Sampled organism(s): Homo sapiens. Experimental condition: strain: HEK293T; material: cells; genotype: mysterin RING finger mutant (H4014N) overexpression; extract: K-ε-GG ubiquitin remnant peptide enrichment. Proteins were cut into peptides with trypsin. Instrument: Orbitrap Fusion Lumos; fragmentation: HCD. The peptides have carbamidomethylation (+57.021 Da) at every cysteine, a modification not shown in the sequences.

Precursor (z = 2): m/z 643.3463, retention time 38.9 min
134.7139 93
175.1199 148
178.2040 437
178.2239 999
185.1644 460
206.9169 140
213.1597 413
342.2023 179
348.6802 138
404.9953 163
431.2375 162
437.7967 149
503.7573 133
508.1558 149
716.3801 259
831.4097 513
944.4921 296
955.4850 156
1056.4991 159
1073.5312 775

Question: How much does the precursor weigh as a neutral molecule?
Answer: Neutral mass = 2 × (m/z − 1.00728) = 1284.678 Da.

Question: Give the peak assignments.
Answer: y1 +R at 175.1199; y5 at 716.3801; y6 +D at 831.4097; y7 +I at 944.4921; y8 +E at 1073.5312; b2 +LV at 213.1597; b3 +E at 342.2023; y8-NH3 at 1056.4991; a2 at 185.1644

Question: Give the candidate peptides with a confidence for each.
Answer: LVEIDNGK[+114.0429]QR
Certainty: 99%

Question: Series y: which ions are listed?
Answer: y1, y5, y6, y7 and y8.

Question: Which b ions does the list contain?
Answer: b2 and b3.

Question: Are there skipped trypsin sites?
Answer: There are none.

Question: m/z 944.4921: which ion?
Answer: mz=944.4921; ion=y7; description=the last 7 residues (IDNGKQR), charge 1+